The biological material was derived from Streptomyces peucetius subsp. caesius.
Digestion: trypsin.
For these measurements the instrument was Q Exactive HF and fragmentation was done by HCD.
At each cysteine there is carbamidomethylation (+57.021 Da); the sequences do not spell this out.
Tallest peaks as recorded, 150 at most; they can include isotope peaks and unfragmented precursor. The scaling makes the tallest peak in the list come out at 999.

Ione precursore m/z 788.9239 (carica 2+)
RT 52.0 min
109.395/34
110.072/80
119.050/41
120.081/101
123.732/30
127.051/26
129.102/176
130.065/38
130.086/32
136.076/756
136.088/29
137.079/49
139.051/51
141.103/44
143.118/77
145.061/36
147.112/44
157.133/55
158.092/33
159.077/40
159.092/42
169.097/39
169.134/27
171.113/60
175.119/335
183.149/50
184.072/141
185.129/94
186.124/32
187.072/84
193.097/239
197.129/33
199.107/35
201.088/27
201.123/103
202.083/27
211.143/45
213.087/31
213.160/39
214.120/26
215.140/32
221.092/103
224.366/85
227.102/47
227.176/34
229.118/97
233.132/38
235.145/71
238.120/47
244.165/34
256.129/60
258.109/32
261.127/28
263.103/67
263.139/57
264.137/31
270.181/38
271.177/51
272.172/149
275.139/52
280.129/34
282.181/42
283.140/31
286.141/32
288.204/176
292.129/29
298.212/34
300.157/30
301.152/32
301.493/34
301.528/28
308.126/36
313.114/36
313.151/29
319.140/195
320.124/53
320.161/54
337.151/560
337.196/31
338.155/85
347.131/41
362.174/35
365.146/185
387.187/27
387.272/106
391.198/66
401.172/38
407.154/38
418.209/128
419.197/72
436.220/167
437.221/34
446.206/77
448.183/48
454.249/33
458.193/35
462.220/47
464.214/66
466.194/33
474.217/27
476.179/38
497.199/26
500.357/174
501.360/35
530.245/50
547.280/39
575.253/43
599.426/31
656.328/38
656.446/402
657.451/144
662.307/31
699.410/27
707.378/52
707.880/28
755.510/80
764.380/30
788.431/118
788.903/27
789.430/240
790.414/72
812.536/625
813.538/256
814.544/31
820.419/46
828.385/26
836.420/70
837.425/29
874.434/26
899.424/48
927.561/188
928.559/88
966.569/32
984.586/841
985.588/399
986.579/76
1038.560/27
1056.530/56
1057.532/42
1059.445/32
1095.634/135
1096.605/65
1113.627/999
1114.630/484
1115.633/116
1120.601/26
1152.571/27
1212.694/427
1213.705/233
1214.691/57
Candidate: GSGYVEGDGVGVLVLR (almost certain)
Chemical formula: C69H113N19O23; Calculated monoisotopic mass: 1575.8257 Da; Error: +4.8 ppm; Matched intensity: 66%; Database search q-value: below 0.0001; Order not shown by the fragments: G1-S2
Peak assignments:
y11: 1113.63
y10: 984.59
immonium Y: 136.08
y8: 812.54
a4: 337.15
y11 13C: 1114.63
y12: 1212.69
y6: 656.45
y10 13C: 985.59
y1: 175.12
y8 13C: 813.54
int(GY-CO): 193.10
y12 13C: 1213.71
y9: 927.56
b4: 365.15
y2: 288.20
y4: 500.36
a5: 436.22
y6 13C: 657.45
b3-H2O: 184.07
y11 13C2: 1115.63
y3: 387.27
int(GY): 221.09
int(VE-CO): 201.12
int(VE): 229.12
y9 13C: 928.56
a4 13C: 338.16
int(EG): 187.07
y7: 755.51
b5-H2O: 446.21
int(YV-CO): 235.15
b5: 464.21
y11-NH3: 1096.61
int(YV): 263.14
int(GYV): 320.16
y2-NH3: 271.18
immonium Y 13C: 137.08
b6-H2O: 575.25
int(EG-CO): 159.08
int(VL): 213.16
int(GVL): 270.18
b2: 145.06
int(SGY): 308.13
y4 13C: 501.36
a5 13C: 437.22
y1-NH3: 158.09
y10-H2O: 966.57
int(VEG): 286.14
y8 13C2: 814.54
y5: 599.43
b3: 202.08
int(GVG): 214.12
b2-H2O: 127.05